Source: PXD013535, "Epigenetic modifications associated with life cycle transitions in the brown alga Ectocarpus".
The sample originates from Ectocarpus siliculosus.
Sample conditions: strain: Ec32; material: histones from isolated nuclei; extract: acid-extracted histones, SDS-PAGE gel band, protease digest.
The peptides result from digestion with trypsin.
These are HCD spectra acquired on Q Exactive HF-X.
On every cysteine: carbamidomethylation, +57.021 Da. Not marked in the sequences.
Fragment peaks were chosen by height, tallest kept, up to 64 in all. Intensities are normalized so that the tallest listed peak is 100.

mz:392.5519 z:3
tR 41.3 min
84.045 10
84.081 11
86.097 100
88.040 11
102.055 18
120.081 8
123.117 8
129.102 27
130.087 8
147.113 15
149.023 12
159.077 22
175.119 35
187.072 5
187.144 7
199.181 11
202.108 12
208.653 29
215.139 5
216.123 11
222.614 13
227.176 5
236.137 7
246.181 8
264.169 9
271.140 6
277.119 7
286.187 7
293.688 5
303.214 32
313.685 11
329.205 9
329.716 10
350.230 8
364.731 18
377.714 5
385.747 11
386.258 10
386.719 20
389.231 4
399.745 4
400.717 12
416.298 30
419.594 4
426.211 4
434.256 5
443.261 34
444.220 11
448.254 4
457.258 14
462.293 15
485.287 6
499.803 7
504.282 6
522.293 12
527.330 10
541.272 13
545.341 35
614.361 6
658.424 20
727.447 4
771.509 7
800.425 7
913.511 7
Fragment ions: 147.113: y1; 246.181: y2; 522.293: y4; 444.220: b4; 222.614: b4^2+; 541.272: b5; 271.140: b5^2+; 129.102: y1-18; 130.087: y1-17; 504.282: y4-18; 426.211: b4-18; 84.045: imm. E-18; 84.081: imm. K-17; 86.097: imm. L/I; 88.040: imm. D; 102.055: imm. E; 120.081: imm. F
Best match: TARDPIEFVK
Confidence in the match: 99%
Chemical formula: C53H86N14O16; Theoretical neutral mass: 1174.6346 Da; Error: -0.6 ppm; Share of listed intensity explained: 33%; Bond coverage: 5 of 9; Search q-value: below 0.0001; Source protein: pyruvate dehydrogenase (acetyl-transferring) (Pyruvate, D7FIP4); Measured neutral mass: 1174.634 Da; Order not fixed by the main ion series: T1-D4, E7-F8
Probable co-eluting peptide: DAKRDTLLLELKR [z=4] - 175.119: y1; 187.072: b2; 303.214: y2; 416.298: y3; 545.341: y4; 658.424: y5; 771.509: y6; 800.425: b7; 913.511: b8